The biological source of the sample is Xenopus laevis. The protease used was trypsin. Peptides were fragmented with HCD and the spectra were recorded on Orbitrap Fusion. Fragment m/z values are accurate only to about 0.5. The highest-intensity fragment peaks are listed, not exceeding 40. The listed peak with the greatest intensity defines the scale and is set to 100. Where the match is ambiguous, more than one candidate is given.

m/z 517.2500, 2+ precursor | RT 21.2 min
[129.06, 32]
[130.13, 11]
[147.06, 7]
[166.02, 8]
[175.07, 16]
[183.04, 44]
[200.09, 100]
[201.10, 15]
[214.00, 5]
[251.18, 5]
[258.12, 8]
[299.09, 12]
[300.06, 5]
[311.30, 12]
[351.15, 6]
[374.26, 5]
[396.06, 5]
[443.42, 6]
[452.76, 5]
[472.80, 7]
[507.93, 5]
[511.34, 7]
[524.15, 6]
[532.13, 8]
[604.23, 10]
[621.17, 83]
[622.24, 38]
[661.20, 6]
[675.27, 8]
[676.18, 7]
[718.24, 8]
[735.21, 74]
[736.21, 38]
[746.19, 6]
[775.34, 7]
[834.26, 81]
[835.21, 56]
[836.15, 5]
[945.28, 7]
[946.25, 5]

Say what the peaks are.
y1: 175.07
b2-NH3: 183.04
b2: 200.09
b3: 299.09
y5 2+: 311.30
b4-NH3: 396.06
y4: 524.15
y5-NH3: 604.23
y5: 621.17
y5 isotope: 622.24
y6-NH3: 718.24
y6: 735.21
y6 isotope: 736.21
y7: 834.26
y7 isotope: 835.21
y8-NH3: 945.28
y8-NH3 isotope: 946.25

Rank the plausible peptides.
AQVNPSMMR (99%)